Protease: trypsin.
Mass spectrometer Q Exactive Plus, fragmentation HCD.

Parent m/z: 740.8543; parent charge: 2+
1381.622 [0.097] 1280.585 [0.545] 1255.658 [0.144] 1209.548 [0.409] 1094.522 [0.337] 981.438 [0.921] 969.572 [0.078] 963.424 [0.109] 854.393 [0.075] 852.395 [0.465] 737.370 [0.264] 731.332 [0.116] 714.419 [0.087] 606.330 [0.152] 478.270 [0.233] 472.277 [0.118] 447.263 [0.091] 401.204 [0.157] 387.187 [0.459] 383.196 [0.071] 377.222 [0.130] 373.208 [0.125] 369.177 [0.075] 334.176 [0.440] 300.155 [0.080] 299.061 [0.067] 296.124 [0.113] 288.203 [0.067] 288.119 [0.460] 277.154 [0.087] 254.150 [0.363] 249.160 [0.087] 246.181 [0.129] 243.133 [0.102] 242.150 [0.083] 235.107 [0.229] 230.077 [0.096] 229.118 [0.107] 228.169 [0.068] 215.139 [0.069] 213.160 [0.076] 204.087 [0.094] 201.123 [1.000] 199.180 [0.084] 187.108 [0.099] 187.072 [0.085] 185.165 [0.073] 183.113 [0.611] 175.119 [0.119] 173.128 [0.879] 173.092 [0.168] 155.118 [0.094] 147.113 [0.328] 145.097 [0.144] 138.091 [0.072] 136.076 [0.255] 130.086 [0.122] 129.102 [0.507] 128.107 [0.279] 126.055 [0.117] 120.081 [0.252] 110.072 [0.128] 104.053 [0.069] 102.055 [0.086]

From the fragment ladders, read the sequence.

The precursor ion at m/z 740.8543 carries charge 2+, so its neutral mass is 1479.694 Da.

Start at 19.018 (water plus a proton) and follow the y series from the C-terminus:
y1 147.113: +128.095 = K
y2 246.181: +99.068 = V
y3 377.222: +131.041 = M
y4 478.270: +101.048 = T
y5 606.330: +128.060 = Q
y6 737.370: +131.040 = M
y7 852.395: +115.025 = D
y8 981.438: +129.043 = E
y9 1094.522: +113.084 = L/I
y10 1209.548: +115.026 = D
y11 1280.585: +71.037 = A
y12 1381.622: +101.037 = T
The gap from the last y ion to the whole peptide (MH+) is 99.08, which corresponds to V

The b series is read from the N-terminus and starts from a proton (1.007):
b2 201.123: +200.116 = a gap that fits L/I + S, or T + V (order open)
b? 387.187: +186.064 = a gap that fits W, or A + D, or E + G (order open)

With a calculated mass of 1479.695 Da, VTADIEDMQTMVK is the matched peptide. Note that the steps do not separate L from I.

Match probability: 99%
Assignments: {"E immonium": 102.06, "M immonium": 104.05, "y1-H2O": 129.10, "y1-NH3": 130.09, "int(TA-CO)": 145.10, "y1": 147.11, "int(TA)": 173.09, "a2": 173.13, "b2-H2O": 183.11, "int(AD)": 187.07, "b2": 201.12, "int(IE-CO)": 215.14, "y2-H2O": 228.17, "int(DI)": 229.12, "int(IE)": 243.13, "y2": 246.18, "b3-H2O": 254.15, "int(TAD)": 288.12, "int(ADI)": 300.16, "b4-H2O": 369.18, "y3": 377.22, "b4": 387.19, "int(TADI)": 401.20, "y4": 478.27, "y5": 606.33, "y6": 737.37, "y7": 852.40, "y8-H2O": 963.42, "y8": 981.44, "y9": 1094.52, "y10": 1209.55, "y11": 1280.59, "y12": 1381.62}